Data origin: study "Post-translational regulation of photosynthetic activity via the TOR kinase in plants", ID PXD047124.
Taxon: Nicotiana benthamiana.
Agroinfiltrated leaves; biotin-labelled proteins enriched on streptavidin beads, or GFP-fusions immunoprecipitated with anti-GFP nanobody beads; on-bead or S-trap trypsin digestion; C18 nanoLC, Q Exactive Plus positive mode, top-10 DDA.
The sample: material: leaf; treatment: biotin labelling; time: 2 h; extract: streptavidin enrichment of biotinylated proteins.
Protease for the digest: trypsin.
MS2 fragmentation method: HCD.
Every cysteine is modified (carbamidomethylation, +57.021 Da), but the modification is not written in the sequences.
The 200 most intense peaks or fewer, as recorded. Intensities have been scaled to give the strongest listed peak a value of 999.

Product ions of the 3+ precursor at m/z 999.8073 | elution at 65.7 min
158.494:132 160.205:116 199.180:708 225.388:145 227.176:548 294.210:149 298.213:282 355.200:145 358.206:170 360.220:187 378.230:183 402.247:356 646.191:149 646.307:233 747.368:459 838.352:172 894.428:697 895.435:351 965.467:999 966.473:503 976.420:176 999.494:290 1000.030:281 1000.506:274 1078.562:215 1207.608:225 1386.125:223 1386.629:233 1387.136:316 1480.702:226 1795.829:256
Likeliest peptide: LIAFYDDNHISIDGDTEIAFTEDVGAR
Certainty: 90%
Modifications: none
Precursor error: -1.3 ppm
Explained intensity: 73%
Neutral mass: 2996.400 Da
Matched peaks: y9 = 965.467; a2 = 199.180; y8 = 894.428; b2 = 227.176; y9 M+1 = 966.473; y7 = 747.368; y4 = 402.247; y8 M+1 = 895.435; y25(2+) M+2 = 1387.136; b3 = 298.213; y17 = 1795.829; y25(2+) M+1 = 1386.629; y6 = 646.307; y14 = 1480.702; y11 = 1207.608; y25(2+) = 1386.125; y10 = 1078.562